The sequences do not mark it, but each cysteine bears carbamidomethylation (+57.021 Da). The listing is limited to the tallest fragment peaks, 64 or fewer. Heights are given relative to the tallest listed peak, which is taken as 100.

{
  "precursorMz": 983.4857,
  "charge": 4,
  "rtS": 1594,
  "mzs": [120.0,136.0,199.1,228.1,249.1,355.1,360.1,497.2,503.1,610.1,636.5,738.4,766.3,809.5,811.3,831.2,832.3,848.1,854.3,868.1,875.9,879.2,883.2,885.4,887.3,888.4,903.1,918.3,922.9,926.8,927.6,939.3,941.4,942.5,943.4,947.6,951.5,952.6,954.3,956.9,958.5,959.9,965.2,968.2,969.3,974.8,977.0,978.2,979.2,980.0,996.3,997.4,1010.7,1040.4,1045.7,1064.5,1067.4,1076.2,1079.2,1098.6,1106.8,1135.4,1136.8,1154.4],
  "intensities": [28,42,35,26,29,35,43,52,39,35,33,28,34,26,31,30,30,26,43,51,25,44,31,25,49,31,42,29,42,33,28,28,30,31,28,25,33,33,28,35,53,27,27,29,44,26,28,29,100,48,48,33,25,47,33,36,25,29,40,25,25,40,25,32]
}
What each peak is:
y3+: 360.1
y4+: 497.2
y4++: 249.1
y5+: 610.1
y6+: 738.4
y8+: 996.3
y17++: 1010.7
y19++: 1135.4
b3+: 355.1
b21+++: 854.3
b22+++: 887.3
b23+++: 941.4
a2+: 199.1
b13++ or a7+: 831.2
b9-NH3+ or y18++: 1067.4
immonium Y: 136.0
y8+ isotope: 997.4
Possible peptides: {"LIQTCENKPYNHYHLVDYLTGVYLEEQLHGQR": "90%"}
PTMs: only the fixed ones
Chemical formula: C176H264N48O53S
Error: -0.6 ppm
Bonds covered: 11 of 31
Precursor neutral mass: 3929.914 Da
Stretches of unproven order: L1-Q3, T4-Y13, H14-L15, V16-G21, G30-R32

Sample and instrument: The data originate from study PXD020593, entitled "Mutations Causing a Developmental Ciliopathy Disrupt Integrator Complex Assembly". Species listed for the study: Drosophila melanogaster and Homo sapiens. The sample: strain: S2. The digestion used trypsin. Mass spectrometer used: Orbitrap Fusion. Fragment masses are of low resolution, good to about 0.5 m/z.